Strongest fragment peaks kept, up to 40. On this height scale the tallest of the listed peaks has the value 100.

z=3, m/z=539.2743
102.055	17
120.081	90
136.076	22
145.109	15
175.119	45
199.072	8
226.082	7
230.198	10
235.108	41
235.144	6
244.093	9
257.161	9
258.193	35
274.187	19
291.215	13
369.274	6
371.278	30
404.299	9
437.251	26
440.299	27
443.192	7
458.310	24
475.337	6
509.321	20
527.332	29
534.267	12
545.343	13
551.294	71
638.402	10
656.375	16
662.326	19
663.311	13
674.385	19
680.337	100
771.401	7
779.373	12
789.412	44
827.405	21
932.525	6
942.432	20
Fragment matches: y1 +R = 175.119, y2 +V = 274.187, y3 +Y = 437.251, y4 +N = 551.294, y5 +E = 680.337, y6 +F = 827.405, y7 +N[Deamidated] = 942.432, b1 +[iTRAQ4plex]-L = 258.193, b2 +I = 371.278, b3 +S = 458.310, b4 +S = 545.343, b5 +E = 674.385, b6 +N[Deamidated] = 789.412, y2-NH3 = 257.161, y4-NH3 = 534.267, y5-H2O = 662.326, y5-NH3 = 663.311, b3-H2O = 440.299, b4-H2O = 527.332, b5-H2O = 656.375, b6-H2O = 771.401, a1 = 230.198, EN-H2O internal = 226.082, EN internal = 244.093, immonium E = 102.055, immonium F = 120.081, immonium Y = 136.076, whole tag = 145.109
Assignment: [iTRAQ4plex]-LISSEN[Deamidated]FENYVR
Assignment confidence: secure
PTMs: an iTRAQ 4-plex tag on the N-terminus and deamidation on N6
Mass error: -0.0 ppm
Explained intensity: 84%
Bond coverage: 11 of 11
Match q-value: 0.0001

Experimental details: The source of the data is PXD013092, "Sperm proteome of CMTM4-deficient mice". The sample was sourced from Mus musculus. Recorded for this sample: material: sperm; itraq mix: Cmtm4 knockout and wild type. The proteins were cleaved with trypsin. Spectra were acquired on Q Exactive.